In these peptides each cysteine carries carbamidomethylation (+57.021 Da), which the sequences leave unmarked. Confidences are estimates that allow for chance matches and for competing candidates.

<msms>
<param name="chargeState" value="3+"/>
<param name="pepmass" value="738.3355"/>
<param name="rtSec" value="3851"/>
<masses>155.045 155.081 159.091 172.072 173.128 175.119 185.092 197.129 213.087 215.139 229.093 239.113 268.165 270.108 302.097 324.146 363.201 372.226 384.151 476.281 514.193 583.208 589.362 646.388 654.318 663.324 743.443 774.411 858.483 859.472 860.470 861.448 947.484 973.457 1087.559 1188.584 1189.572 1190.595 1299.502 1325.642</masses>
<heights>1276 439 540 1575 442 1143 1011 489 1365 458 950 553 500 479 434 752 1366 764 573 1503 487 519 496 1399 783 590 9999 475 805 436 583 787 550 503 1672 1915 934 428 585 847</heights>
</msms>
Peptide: GNPDGNFWHTGGDDPGLLSTR
How sure: confident
Modifications: none; Stretches of unproven order: G1-N2, P3-D4, G5-W8, T10-D14, S19-T20
Annotated peaks: b2-NH3 = 155.045, PG internal = 155.081, imm(W) = 159.091, b2 = 172.072, y1 = 175.119, PD-CO internal = 185.092, PD internal = 213.087, HT internal = 239.113, PGL internal = 268.165, PDG internal = 270.108, WH internal = 324.146, y3 = 363.201, y7 2+ = 372.226, b4 = 384.151, y4 = 476.281, y5 = 589.362, y6 = 646.388, y13-H2O 2+ = 654.318, y13 2+ = 663.324, y7 = 743.443, y12 = 1188.584, y13 = 1325.642

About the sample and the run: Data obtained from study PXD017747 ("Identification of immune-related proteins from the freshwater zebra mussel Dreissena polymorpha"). Taxonomy: Dreissena polymorpha. The protein sample was treated with trypsin for digestion. The instrument used was Q Exactive HF.